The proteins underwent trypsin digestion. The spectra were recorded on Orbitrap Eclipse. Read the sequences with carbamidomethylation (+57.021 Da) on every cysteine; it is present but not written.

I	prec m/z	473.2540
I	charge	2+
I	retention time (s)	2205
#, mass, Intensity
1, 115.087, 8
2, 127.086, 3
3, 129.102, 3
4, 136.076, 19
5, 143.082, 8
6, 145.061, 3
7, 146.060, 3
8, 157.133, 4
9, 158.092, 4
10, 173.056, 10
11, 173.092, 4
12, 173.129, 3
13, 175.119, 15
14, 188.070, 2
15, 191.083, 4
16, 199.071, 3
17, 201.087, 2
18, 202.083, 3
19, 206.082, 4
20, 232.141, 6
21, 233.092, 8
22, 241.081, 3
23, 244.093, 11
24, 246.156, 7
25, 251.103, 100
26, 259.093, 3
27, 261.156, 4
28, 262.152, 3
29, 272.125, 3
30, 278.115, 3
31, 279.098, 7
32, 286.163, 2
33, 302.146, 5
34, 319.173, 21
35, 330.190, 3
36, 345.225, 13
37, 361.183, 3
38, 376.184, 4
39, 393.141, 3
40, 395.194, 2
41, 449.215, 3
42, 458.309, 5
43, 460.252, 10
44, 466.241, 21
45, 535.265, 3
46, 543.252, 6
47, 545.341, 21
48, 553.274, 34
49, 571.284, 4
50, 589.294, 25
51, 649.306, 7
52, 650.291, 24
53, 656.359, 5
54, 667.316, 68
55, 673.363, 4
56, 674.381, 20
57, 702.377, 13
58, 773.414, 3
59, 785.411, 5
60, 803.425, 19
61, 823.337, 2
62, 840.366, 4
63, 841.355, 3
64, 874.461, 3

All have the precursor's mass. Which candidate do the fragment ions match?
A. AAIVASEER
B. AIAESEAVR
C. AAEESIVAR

C, which is AAEESIVAR. Matched b and y fragment ions: 4 for A, 3 for B and 10 for C.

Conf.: high, 99%
Fragment assignments: a2 115.087, b2 143.082, y1-NH3 158.092, y1 175.119, y2 246.156, b3 272.125, y3 345.225, y4 458.309, y5 545.341, y6 674.381, y7-H2O 785.411, y7 803.425, y8 874.461
Probable second peptide in the scan: DGAIEVEGR/2 at m/z 473.24, with b2 173.056, y2 232.141, b3 244.093, y3 361.183, y4 460.252, y5 589.294, y6 702.377, y7 773.414